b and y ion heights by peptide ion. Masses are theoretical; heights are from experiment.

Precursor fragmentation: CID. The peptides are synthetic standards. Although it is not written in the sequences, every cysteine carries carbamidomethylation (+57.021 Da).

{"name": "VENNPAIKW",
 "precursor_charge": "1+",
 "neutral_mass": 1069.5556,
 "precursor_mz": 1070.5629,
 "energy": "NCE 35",
 "x": [333.192,446.276,457.204,517.313,554.257,614.366,625.294,728.409,738.378,842.452,866.473,971.495],
 "RelativeIntensity": [0.043,0.057,0.100,0.014,0.043,0.529,0.257,0.057,1.000,0.343,0.171,0.029],
 "ann": ["y2+","y3+","b4+","y4+","b5+","y5+","b6+","y6+","b7+","y7+","b8+","y8+"]}

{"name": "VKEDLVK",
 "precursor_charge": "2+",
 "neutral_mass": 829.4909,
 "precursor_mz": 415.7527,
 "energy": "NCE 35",
 "x": [147.113,228.171,246.181,342.700,357.213,359.265,366.219,472.240,474.292,585.324,603.335,684.393,731.430],
 "RelativeIntensity": [0.068,0.114,0.034,0.023,0.125,0.170,0.409,0.102,0.091,0.125,1.000,0.216,0.080],
 "ann": ["y1+","b2+","y2+","b6++","b3+","y3+","y6++","b4+","y4+","b5+","y5+","b6+","y6+"]}

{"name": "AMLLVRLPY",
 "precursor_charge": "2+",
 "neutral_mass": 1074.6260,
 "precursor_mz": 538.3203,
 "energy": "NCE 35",
 "x": [203.085,279.134,316.169,380.739,392.218,399.257,429.253,437.281,447.783,502.802,528.321,548.319,647.388,684.423,760.472,797.507,873.556,894.559,1004.596],
 "RelativeIntensity": [0.180,0.540,0.350,0.010,0.240,0.010,0.350,0.520,0.220,0.070,0.250,0.510,1.000,0.270,0.550,0.800,0.450,0.020,0.010],
 "ann": ["b2+","y2+","b3+","y6++","y3+","b7++","b4+","y7++","b8++","y8++","b5+","y4+","y5+","b6+","y6+","b7+","y7+","b8+","y8+"]}

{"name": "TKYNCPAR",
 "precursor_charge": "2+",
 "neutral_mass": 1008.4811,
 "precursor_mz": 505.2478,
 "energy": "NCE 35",
 "x": [175.119,230.150,343.209,390.677,393.213,418.192,454.724,617.282,667.287,764.340,780.346,835.377],
 "RelativeIntensity": [0.040,0.180,0.090,0.020,0.120,0.020,0.070,0.270,0.030,0.010,1.000,0.030],
 "ann": ["y1+","b2+","y3+","y6++","b3+","b7++","y7++","y5+","b5+","b6+","y6+","b7+"]}

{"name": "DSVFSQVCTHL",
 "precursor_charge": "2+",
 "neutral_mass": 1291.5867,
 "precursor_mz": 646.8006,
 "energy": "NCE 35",
 "x": [203.066,269.161,302.135,370.208,422.703,449.203,496.237,530.239,536.235,545.771,581.253,589.287,629.308,664.294,757.366,763.362,844.398,923.393,991.467,1024.440,1090.535,1161.499],
 "RelativeIntensity": [0.020,0.050,0.210,0.090,0.030,0.210,0.260,0.700,0.160,0.330,0.420,0.050,0.690,0.090,0.290,0.400,1.000,0.060,0.830,0.040,0.030,0.010],
 "ann": ["b2+","y2+","b3+","y3+","y7++","b4+","y8++","y4+","b5+","y9++","b10++","y10++","y5+","b6+","y6+","b7+","y7+","b8+","y8+","b9+","y9+","b10+"]}

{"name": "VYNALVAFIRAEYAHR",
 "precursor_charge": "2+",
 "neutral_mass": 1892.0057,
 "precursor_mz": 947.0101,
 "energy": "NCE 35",
 "x": [312.178,377.182,383.215,448.219,546.278,561.303,574.335,581.809,609.853,617.328,660.372,666.862,674.375,675.321,723.404,731.409,746.358,755.906,758.923,791.425,815.944,859.954,878.477,897.476,902.459,991.561,1015.543,1147.662,1162.612,1218.699,1233.649,1332.717,1347.742,1445.801,1510.805,1516.838,1581.842,1630.881,1718.901],
 "RelativeIntensity": [0.062,0.175,0.075,0.200,0.987,0.125,0.050,0.038,0.012,0.112,0.088,0.088,0.050,0.125,0.125,0.075,0.475,0.050,0.275,0.050,0.612,0.188,0.088,0.075,0.213,0.062,0.050,0.363,0.050,0.337,0.088,0.038,1.000,0.025,0.112,0.050,0.300,0.050,0.900],
 "ann": ["y2+","b3+","y3+","b4+","y4+","b5+","b10++","y9++","b11++","y10++","b6+","y11++","b12++","y5+","y12++","b7+","y6+","b13++","y13++","b14++","y14++","b15++","b8+","y15++","y7+","b9+","y8+","b10+","y9+","b11+","y10+","y11+","b12+","y12+","b13+","y13+","b14+","y14+","b15+"]}

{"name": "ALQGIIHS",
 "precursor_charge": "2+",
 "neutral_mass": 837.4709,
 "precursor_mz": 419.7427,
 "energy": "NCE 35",
 "x": [185.128,243.109,313.187,327.682,356.193,367.221,370.208,384.224,469.277,483.293,526.298,596.377,654.357,733.436],
 "RelativeIntensity": [0.350,0.100,0.340,1.000,0.260,0.180,0.070,0.090,0.080,0.180,1.000,0.050,0.670,0.030],
 "ann": ["b2+","y2+","b3+","y6++","y3+","b7++","b4+","y7++","y4+","b5+","y5+","b6+","y6+","b7+"]}